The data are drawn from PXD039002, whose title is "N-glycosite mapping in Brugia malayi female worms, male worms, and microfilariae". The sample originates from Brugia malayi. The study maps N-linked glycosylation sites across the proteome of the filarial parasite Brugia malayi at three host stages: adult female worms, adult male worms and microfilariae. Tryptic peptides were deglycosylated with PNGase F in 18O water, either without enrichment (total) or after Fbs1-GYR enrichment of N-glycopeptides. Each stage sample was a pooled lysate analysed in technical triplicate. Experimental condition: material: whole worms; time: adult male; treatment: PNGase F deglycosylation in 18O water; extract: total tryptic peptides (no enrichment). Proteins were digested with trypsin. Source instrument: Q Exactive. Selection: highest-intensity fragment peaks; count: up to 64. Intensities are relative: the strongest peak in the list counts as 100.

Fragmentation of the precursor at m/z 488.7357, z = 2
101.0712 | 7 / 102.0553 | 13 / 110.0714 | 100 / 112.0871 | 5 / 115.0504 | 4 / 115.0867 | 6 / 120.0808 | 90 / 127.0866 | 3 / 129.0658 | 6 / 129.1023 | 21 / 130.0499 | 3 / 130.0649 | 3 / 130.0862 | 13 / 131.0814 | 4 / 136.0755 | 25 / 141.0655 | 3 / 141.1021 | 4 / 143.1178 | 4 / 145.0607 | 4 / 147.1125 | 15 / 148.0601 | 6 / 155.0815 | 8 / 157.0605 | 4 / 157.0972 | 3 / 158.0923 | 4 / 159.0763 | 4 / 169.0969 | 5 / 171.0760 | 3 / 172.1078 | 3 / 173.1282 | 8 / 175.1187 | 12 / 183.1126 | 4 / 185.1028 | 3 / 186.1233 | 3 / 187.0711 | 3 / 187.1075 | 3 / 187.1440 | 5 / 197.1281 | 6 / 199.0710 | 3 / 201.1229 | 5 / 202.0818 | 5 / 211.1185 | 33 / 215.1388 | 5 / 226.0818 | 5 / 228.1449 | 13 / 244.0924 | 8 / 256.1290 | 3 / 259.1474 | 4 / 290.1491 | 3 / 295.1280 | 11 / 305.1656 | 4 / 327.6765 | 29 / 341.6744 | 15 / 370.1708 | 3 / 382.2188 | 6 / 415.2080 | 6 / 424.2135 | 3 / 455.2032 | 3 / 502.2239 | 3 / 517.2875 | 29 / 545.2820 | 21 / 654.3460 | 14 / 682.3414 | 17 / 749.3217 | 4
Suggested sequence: ARPGYHFE
Probability: 98%
PTMs: none | Theoretical neutral mass: 975.4563 Da | Matched intensity: 63% | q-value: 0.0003 | Stretches of unproven order: A1-R2, P3-G4
Annotation: 102.0553 (Imm-E) | 110.0714 (Imm-H) | 112.0871 (Imm-R-NH3) | 120.0808 (Imm-F) | 127.0866 (int(PG-CO)) | 130.0499 (y(1)-H2O) | 136.0755 (Imm-Y) | 148.0601 (y(1)) | 155.0815 (int(PG)) | 211.1185 (b(2)-NH3) | 228.1449 (b(2)) | 295.1280 (y(2)) | 341.6744 (b(6)++) | 382.2188 (b(4)) | 415.2080 (b(7)++) | 455.2032 (int(PGYH)) | 517.2875 (a(5)) | 545.2820 (b(5)) | 654.3460 (a(6)) | 682.3414 (b(6)) | 749.3217 (y(6))